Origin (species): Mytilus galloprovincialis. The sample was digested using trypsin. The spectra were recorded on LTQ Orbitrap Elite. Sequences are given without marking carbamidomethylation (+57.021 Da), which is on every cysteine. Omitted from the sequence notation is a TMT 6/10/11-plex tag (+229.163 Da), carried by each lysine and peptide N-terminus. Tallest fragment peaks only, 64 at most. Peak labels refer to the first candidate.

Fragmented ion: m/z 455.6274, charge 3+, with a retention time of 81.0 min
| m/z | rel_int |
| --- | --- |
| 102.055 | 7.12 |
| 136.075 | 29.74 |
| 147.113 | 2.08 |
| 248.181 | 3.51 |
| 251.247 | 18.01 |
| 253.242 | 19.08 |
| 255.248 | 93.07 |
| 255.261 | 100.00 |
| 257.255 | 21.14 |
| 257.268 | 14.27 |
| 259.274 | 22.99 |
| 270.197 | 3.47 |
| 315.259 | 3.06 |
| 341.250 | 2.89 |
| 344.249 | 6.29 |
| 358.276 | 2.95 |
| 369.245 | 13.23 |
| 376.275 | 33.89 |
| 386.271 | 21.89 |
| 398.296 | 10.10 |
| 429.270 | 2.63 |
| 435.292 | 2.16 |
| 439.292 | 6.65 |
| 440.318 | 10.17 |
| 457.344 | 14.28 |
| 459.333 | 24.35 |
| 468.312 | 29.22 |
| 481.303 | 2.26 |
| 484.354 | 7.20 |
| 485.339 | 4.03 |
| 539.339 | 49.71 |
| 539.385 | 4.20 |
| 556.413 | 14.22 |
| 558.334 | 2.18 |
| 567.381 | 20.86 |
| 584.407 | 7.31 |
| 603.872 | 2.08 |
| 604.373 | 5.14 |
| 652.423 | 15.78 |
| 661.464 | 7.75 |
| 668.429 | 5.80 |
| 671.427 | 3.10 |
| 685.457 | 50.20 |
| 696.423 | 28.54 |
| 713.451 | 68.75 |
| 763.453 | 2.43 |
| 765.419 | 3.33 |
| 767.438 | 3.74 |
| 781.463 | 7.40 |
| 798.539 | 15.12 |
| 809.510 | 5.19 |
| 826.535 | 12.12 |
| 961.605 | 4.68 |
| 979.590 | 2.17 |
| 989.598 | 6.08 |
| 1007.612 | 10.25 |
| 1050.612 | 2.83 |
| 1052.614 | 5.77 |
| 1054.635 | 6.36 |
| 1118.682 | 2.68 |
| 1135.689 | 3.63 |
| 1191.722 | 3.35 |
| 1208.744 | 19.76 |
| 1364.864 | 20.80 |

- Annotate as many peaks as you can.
  imm. Y at 136.075; a1 at 358.276; y1 at 376.275; b1 at 386.271; a2 at 457.344; b2-NH3 at 468.312; b2 at 485.339; y2 at 539.339; y3 at 652.423; a4 at 685.457; b4-NH3 at 696.423; b4 at 713.451; a5 at 798.539; b5-NH3 at 809.510; b5 at 826.535; a6 at 961.605; b6 at 989.598; prec at 1364.864

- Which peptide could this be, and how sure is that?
  RVLN(deam)LYK
Confidence: high, 99%